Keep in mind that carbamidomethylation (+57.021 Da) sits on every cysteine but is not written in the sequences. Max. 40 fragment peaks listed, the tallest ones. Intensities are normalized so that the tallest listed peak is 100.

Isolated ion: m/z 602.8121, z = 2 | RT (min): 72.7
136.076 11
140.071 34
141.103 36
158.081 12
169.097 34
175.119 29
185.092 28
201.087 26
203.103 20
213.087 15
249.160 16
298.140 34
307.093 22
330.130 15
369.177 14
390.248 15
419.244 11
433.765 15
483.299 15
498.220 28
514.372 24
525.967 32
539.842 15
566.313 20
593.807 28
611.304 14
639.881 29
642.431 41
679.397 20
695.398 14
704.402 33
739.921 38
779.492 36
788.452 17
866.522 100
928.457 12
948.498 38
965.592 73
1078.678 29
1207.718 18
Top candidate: QQGPDLFIMR
Match confidence: good
Modified residues: none
Chemical formula: C53H85N15O15S
Monoisotopic mass: 1203.6070 Da
Intensity explained: 14%
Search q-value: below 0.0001
Stretches of unproven order: G3-D5, I8-M9
Identified fragments: 175.119 (y1) | 419.244 (y3) | 566.313 (y4) | 593.807 (prec-H2O^2) | 679.397 (y5) | 948.498 (y8)
Likely interfering peptide: ETPAEAEIVSHQLLLR [z=3] - 514.372 (y4) | 642.431 (y5) | 779.492 (y6) | 866.522 (y7) | 965.592 (y8) | 1078.678 (y9) | 1207.718 (y10)

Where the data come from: Biological source: Moorella thermoacetica ATCC 39073. Recorded for this sample: strain: ATCC 39073. Proteins were cut into peptides with trypsin. The instrument was Orbitrap Fusion Lumos, and the fragmentation method was HCD.